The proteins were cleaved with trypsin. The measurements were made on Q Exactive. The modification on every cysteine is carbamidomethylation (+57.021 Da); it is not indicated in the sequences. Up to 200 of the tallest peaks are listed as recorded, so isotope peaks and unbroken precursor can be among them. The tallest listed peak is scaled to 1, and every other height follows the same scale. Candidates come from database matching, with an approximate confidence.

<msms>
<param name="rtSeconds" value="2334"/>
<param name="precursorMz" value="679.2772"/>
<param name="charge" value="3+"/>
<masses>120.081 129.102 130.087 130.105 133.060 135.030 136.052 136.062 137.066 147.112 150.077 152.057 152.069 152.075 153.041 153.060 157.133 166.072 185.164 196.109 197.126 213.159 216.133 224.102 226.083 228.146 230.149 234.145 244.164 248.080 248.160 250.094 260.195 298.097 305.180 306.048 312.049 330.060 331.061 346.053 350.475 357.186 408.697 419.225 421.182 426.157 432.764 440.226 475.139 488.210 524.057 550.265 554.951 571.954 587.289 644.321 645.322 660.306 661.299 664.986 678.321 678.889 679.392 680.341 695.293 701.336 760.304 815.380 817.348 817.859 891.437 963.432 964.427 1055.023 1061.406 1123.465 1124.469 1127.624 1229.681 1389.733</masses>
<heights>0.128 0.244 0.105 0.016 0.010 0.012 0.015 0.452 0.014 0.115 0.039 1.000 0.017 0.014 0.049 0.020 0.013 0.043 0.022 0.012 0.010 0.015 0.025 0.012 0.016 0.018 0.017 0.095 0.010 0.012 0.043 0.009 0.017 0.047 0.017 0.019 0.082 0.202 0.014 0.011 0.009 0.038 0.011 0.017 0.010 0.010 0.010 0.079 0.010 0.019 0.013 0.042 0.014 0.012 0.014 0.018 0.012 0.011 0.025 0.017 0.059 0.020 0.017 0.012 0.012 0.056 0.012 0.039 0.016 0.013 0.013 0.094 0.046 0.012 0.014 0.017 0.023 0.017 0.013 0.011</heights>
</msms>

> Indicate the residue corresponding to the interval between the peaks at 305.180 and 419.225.
Taking the difference yields 114.045, in agreement with asparagine (N), residue mass 114.043.

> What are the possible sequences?
RAET[+79.9663]FGGFDCHQMNASK
Match probability: 99%
Other contenders: none

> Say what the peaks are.
y1 at 147.112, y2 at 234.145, y3 at 305.180, y4 at 419.225, y5 at 550.265, y7 at 815.380, y8^2 at 488.210, b2 at 228.146, b3 at 357.186, b9 at 1061.406, y1-H2O at 129.102, y1-NH3 at 130.087, y2-H2O at 216.133, y6-H2O at 660.306, y6-NH3 at 661.299, b4-H3PO4 at 440.226, b5-H3PO4 at 587.289, b7-H3PO4 at 701.336, b9-H3PO4 at 963.432, b10-H3PO4 at 1123.465, int(CHQ) at 426.157, imm(F) at 120.081, y1-H2O iso1 at 130.105, b9-H3PO4 iso1 at 964.427, b10-H3PO4 iso1 at 1124.469

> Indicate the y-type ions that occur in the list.
y1, y2, y3, y4, y5, y7 and y8.

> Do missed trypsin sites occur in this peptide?
1; cleavage was missed after R1.

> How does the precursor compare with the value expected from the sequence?
The calculated value is m/z 679.2765, and the resulting error is +1.0 ppm.